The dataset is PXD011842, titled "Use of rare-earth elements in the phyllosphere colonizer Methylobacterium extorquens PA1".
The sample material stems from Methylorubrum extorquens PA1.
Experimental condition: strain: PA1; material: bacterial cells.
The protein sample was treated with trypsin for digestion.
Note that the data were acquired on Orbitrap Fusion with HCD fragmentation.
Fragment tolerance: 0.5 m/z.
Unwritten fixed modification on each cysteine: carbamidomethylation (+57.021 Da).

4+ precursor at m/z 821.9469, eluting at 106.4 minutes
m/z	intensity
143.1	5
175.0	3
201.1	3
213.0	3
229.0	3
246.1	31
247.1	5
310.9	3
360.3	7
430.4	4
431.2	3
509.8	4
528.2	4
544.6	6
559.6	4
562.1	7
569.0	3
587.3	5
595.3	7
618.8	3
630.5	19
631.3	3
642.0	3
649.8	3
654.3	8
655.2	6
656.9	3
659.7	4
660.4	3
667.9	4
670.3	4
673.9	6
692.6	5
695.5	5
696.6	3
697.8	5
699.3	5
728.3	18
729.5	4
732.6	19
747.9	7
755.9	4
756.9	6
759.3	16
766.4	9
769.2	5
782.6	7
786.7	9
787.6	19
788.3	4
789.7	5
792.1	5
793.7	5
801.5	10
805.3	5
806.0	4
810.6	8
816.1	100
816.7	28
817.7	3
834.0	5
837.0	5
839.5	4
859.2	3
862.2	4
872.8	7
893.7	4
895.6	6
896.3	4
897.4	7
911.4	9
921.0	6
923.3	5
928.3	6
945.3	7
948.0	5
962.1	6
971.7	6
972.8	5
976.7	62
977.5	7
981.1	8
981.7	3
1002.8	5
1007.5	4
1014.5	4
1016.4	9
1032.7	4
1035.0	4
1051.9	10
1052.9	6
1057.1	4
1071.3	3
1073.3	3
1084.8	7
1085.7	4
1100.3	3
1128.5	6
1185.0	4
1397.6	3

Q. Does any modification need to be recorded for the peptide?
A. Nope.

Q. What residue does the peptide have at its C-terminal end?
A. It is arginine (R).

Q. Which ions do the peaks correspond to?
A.
360.3: y3 +GKR
544.6: y5 +LA
786.7: y7 +LE
1084.8: y10 +LNA
816.1: y24³⁺
246.1: b2 +MN
630.5: b17³⁺
654.3: b18³⁺ +A
1016.4: b19²⁺ +A
1051.9: b20²⁺ +A
766.4: b22-H2O³⁺
1085.7: y10 13C

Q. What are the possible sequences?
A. MNIPVFHDDQHGTAIIVAAAVLNALELAGKR, 0.99

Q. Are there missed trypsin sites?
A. 1 in total, after K30.

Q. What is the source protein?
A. NAD-dependent malic enzyme (dme, A0A1S1P810), residues 158 to 188.

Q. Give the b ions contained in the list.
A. b2, b17, b18, b19 and b20.